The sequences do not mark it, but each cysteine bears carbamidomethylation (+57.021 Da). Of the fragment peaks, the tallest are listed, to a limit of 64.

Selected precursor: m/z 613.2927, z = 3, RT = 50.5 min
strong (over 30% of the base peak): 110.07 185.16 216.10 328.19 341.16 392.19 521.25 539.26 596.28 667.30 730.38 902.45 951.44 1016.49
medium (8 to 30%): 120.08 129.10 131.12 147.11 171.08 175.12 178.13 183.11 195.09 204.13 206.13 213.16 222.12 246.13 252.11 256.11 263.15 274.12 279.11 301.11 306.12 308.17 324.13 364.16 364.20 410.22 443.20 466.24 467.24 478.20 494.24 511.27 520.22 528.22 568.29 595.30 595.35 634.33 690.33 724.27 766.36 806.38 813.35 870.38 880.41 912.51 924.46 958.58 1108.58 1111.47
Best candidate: VIDMPEHNPGNLGGTMR
Confidence: 99%
Could also be: none in contention
PTMs: none; Molecular formula: C76H124N24O25S2; Matched intensity: 36%; Cleavages seen: 8 of 16; Organism: Homo sapiens; Observed mass: 1836.856 Da; Order taken from the database: V1-I2, P5-H7, P9-N11, G13-M16
Peaks accounted for:
110.07  imm. H
175.12  y1
185.16  a2
213.16  b2
216.10  int. GGT
328.19  b3
364.16  int. PEH
478.20  int. PEHN
521.25  y5
634.33  y6
690.33  y13++
813.35  y15++
902.45  y9
1016.49  y10

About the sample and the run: In terms of species, the sample is from Homo sapiens. The sample: clinical group: histologically normal; time: adult; material: gallbladder; extract: basic reversed-phase peptide fractionation; method: basic reversed-phase fractionation, LTQ Orbitrap Elite; fraction: 12. Fragmentation by HCD.